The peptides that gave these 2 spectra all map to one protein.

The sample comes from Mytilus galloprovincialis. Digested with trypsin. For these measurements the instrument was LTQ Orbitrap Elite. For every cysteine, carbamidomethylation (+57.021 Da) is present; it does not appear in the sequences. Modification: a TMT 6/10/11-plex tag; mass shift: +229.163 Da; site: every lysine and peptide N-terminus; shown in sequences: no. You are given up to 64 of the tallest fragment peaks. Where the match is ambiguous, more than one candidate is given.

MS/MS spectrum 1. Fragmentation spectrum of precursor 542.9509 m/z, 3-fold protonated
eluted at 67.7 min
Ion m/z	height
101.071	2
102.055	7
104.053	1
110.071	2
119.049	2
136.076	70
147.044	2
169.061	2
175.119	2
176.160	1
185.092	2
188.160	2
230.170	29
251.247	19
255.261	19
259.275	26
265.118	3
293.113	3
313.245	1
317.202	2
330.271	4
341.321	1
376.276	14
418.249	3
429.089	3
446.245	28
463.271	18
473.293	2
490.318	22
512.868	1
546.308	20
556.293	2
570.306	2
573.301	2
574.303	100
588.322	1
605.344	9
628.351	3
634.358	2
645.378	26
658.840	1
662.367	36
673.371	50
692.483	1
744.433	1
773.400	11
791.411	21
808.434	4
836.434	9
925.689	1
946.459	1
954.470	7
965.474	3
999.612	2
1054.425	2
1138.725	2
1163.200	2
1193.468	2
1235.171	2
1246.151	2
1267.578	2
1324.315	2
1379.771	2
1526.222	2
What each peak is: [(376.276, "y1 +K"), (490.318, "y2 +N"), (605.344, "y3 +D"), (662.367, "y4 +G"), (791.411, "y5 +E"), (954.470, "y6 +Y"), (317.202, "b1 +S"), (446.245, "b2 +E"), (574.303, "b3 +Q"), (673.371, "b4 +V"), (836.434, "b5 +Y"), (965.474, "b6 +E"), (473.293, "y2-NH3"), (588.322, "y3-NH3"), (773.400, "y5-H2O"), (556.293, "b3-H2O"), (418.249, "a2"), (546.308, "a3"), (645.378, "a4"), (808.434, "a5"), (265.118, "YE-CO internal"), (293.113, "YE internal"), (101.071, "imm(Q)"), (102.055, "imm(E)"), (136.076, "imm(Y)"), (230.170, "cleaved tag")]
Best hit: SEQVYEGDNK [0.99]

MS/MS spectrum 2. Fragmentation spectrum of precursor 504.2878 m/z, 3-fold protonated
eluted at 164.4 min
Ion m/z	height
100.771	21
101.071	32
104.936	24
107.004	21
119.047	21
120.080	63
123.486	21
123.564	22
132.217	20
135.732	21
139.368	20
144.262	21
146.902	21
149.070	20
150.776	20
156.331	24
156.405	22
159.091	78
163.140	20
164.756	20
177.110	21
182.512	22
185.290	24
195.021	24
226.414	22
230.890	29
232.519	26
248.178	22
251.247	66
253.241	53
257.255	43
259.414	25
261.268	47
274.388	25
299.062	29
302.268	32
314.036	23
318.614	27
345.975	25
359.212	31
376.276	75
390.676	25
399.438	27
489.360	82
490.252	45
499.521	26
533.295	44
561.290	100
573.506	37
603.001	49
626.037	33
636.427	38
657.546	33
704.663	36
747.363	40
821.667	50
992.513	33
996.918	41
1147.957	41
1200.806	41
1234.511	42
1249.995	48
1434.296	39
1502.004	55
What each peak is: [(376.276, "y1 +K"), (489.360, "y2 +L"), (636.427, "y3 +F"), (359.212, "b1 +E"), (490.252, "b2 +M"), (561.290, "b3 +A"), (747.363, "b4 +W"), (533.295, "a3"), (101.071, "imm(Q)"), (120.080, "imm(F)"), (159.091, "imm(W)")]
Best hit: EMAWQFLK [0.99]

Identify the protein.
Aminopeptidase (MGAL_10B019629, A0A8B6D196).

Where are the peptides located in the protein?
SEQVYEGDNK (247-256), EMAWQFLK (850-857).

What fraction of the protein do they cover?
18 of 939 residues covered (2%).